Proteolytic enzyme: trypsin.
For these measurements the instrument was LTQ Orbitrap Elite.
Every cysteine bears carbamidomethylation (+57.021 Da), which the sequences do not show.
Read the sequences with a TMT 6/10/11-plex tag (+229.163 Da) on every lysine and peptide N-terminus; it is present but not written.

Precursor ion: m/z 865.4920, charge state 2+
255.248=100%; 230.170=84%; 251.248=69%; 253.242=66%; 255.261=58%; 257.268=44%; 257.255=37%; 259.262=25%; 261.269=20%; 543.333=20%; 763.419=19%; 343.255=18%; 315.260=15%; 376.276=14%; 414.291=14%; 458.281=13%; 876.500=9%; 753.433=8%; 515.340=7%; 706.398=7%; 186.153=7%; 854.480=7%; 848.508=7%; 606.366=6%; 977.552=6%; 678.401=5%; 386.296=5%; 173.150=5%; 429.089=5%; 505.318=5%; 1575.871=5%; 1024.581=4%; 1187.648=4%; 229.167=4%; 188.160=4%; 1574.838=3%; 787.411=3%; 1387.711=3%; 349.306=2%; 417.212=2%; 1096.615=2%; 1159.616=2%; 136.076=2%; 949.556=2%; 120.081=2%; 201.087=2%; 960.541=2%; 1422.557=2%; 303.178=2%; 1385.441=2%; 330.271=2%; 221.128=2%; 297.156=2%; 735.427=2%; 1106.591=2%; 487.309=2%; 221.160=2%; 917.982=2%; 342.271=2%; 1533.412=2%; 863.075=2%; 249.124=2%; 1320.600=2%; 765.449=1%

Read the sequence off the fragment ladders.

A precursor at m/z 865.4920 with charge 2+ means a neutral mass of 1728.969 Da.

Starting from water plus a proton (19.018), the y series reads from the C-terminus:
y1 376.276: +357.258 = K(+229.16)
y2 505.318: +129.042 = E
y3 606.366: +101.048 = T
y4 753.433: +147.067 = F
y5 854.480: +101.047 = T
y7 1024.581: +170.101 = a gap consistent with A + V, or G + L/I
y8 1187.648: +163.067 = Y
Whole peptide (MH+) minus the last y ion: 542.33 = a stretch that the mass alone does not identify

b ladder as read from the N-terminus, with a proton (1.007) as the base:
b1 343.255: +342.248 = L/I with the terminal +229.16
b2 414.291: +71.036 = A
b3 543.333: +129.042 = E
b4 706.398: +163.065 = Y
b5 763.419: +57.021 = G
b6 876.500: +113.081 = L/I
b7 977.552: +101.052 = T

The matching sequence is LAEYGLTFTEK, which has a calculated mass of 1728.970 Da. The masses do not tell L from I, so that choice is not read from the ladders.

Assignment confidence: 99%
Annotated peaks: imm. F (120.081); imm. Y (136.076); intact tag (230.170); a_1 (315.260); b_1 (343.255); y_1 (376.276); a_2 (386.296); b_2 (414.291); y_2-H2O (487.309); y_2 (505.318); a_3 (515.340); b_3 (543.333); y_3 (606.366); a_4 (678.401); b_4 (706.398); y_4-H2O (735.427); y_4 (753.433); b_5 (763.419); a_6 (848.508); y_5 (854.480); b_6 (876.500); y_6-H2O (949.556); b_7 (977.552); y_7 (1024.581); y_8 (1187.648)